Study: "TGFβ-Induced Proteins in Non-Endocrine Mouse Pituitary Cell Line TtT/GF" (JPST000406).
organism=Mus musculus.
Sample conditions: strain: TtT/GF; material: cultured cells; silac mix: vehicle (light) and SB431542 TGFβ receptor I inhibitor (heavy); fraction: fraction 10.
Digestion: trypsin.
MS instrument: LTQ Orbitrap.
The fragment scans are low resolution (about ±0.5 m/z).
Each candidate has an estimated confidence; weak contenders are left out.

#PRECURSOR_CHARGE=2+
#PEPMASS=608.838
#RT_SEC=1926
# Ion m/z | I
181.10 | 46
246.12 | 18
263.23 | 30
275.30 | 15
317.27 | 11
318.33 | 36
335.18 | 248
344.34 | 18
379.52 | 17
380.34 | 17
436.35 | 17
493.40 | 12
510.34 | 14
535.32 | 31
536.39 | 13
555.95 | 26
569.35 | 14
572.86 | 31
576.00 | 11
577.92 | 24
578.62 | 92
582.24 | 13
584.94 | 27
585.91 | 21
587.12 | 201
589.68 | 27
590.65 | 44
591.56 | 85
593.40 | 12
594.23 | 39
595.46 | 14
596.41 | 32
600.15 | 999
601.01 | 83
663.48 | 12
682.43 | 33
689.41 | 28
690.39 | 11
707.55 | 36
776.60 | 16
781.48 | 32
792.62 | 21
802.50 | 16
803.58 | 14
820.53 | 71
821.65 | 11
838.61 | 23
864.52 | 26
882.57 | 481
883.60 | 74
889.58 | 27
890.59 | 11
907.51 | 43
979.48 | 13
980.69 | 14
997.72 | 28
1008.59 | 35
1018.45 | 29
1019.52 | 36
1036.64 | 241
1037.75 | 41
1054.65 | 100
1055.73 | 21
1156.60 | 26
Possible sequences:
1. R[+6.0201]GDTVATLSER[+6.0201] | 0.99
Chemical formula: C36[13C]12H85N17O19; Matched intensity: 70%; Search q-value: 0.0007; Protein's organism: Mus musculus; Order taken from the database: A6-T7
Explained peaks:
ion	m/z
y1	181.10
y4	510.34
y6	682.43
y7	781.48
y8	882.57
y9	997.72
y10	1054.65
b3	335.18
b5	535.32
b7	707.55
b8	820.53
b9	907.51
b10	1036.64
y8-H2O	864.52
b3-NH3	318.33
b7-H2O	689.41
b9-H2O	889.58
b10-NH3	1019.52
a10	1008.59
prec-H2O(2+)	600.15
b5 13C	536.39
b8 13C	821.65
y8 13C	883.60
b10 13C	1037.75
y10 13C	1055.73